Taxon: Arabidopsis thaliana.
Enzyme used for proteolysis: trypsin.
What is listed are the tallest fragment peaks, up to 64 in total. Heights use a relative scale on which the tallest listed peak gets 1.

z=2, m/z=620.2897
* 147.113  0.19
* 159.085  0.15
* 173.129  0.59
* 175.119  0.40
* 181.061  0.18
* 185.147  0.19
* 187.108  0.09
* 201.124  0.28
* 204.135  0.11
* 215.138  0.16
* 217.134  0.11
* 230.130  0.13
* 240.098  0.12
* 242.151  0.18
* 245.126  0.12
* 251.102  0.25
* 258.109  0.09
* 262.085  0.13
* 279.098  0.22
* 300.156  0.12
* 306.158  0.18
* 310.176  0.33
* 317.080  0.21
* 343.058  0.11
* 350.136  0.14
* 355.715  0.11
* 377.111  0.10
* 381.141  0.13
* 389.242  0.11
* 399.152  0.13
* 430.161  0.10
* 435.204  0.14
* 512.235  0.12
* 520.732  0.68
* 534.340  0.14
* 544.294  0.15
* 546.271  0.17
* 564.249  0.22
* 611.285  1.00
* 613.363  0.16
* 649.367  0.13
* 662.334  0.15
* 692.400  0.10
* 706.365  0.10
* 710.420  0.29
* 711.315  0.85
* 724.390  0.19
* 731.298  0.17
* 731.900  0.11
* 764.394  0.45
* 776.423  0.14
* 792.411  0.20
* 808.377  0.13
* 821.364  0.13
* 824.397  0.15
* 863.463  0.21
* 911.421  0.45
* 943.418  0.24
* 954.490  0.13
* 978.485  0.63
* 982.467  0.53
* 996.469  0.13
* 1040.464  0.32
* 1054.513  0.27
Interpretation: QEASLFEEMR (firm, 99%)
Chemical formula: C52H82N14O19S | Calculated mass: 1238.5601 Da | Precursor mass error: +3.8 ppm | Explained intensity: 30% | Bond coverage: 8 of 9 | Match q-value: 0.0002
Fragment ions: 175.12 y1 | 240.10 b2-18 | 258.11 b2 | 306.16 y2 | 399.15 b4-17 | 435.20 y3 | 512.24 b5-17 | 564.25 y4 | 611.29 precursor-18^2 | 711.32 y5 | 824.40 y6 | 911.42 y7 | 982.47 y8